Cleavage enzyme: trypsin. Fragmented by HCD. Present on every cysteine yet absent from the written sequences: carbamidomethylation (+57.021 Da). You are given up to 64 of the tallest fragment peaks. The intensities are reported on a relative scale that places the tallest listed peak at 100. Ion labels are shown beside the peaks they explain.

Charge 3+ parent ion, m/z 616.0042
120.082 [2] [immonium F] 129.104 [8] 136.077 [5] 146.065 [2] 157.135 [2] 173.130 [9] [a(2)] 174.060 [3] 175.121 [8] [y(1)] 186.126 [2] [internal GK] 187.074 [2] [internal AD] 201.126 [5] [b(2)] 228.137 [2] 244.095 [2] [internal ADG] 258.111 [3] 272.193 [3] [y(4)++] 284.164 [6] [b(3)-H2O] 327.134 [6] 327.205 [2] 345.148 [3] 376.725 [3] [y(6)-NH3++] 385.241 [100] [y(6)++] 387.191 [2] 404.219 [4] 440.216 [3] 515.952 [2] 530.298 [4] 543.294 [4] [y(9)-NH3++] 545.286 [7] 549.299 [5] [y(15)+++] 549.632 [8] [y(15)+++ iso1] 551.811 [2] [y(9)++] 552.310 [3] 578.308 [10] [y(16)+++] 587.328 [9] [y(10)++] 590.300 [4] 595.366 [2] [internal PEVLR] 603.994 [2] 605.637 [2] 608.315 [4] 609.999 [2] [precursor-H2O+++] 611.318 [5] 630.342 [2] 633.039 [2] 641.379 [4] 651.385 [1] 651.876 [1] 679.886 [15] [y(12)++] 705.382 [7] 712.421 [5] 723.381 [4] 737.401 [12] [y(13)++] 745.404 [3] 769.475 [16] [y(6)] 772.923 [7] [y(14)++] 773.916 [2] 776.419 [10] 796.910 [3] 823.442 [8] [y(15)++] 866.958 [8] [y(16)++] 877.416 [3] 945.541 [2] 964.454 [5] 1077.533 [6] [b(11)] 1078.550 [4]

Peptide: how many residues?
17 residues long.

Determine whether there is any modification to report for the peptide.
No, none to report.

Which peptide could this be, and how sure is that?
LSTADGKAFADPEVLRR
Est. probability: 99%